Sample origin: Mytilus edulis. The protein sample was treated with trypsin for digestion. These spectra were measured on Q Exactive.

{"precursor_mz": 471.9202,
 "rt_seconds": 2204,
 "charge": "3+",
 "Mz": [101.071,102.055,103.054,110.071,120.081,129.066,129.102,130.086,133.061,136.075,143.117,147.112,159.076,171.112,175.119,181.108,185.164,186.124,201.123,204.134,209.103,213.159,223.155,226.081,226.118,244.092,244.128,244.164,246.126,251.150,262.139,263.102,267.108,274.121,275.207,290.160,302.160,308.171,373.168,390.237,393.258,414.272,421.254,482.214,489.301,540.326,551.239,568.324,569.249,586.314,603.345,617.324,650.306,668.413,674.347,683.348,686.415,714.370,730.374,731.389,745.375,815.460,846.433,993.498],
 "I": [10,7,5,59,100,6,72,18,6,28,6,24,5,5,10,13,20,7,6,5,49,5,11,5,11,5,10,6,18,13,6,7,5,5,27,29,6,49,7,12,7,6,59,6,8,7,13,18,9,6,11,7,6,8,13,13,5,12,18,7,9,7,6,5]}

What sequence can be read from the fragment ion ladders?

The precursor at m/z 471.9202, charge 3+, has a neutral mass of 1412.739 Da.

y ladder as read from the C-terminus, with water plus a proton (19.018) as the base:
y1 147.112: +128.094 = K
y2 275.207: +128.095 = K
y3 390.237: +115.030 = D
y4 489.301: +99.064 = V
y5 603.345: +114.044 = N
y7 846.433: +243.088 = a gap that may be D + Q, or E + N, or G + W (this step gives no order)
y8 993.498: +147.065 = F
Delta (MH+ - last y): 420.25 = an unassigned stretch

b series | from N-terminus | start H+ (1.007):
b2 209.103: +208.096 = a gap that may be A + H (this step gives no order)
b3 308.171: +99.068 = V
b4 421.254: +113.083 = L/I
b5 568.324: +147.070 = F
b6 683.348: +115.024 = D

Across the two ladders, b 683.348 to the complement of y 603.345: 128.06 = Q

These steps get as far as [208.096 Da]VLFDQNVDKK, leaving the gaps open. Each L may be isoleucine.

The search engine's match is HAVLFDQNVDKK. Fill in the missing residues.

HA weighs 208.096, for the gap of 208.096.
Its calculated mass is 1412.741 Da, and the precursor gives 1412.739.

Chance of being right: 99%
Fragment ions:
101.071  immonium Q
110.071  immonium H
120.081  immonium F
129.102  y1-H2O
130.086  y1-NH3
143.117  internal AV-CO
147.112  y1
171.112  internal AV
181.108  a2
185.164  internal VL-CO
209.103  b2
213.159  internal VL
244.092  internal DQ
244.128  internal DK
263.102  internal FD
275.207  y2
290.160  b3-H2O
308.171  b3
390.237  y3
393.258  a4
421.254  b4
489.301  y4
540.326  a5
568.324  b5
586.314  y5-NH3
603.345  y5
683.348  b6
714.370  y6-NH3
846.433  y7
993.498  y8
Likely co-fragmented peptide: HIC(+57.02)ASVAGGGLQDK (3+, m/z 471.57): b2 251.150, y2 262.139, b4 482.214, b5 569.249, y6 617.324, y7 674.347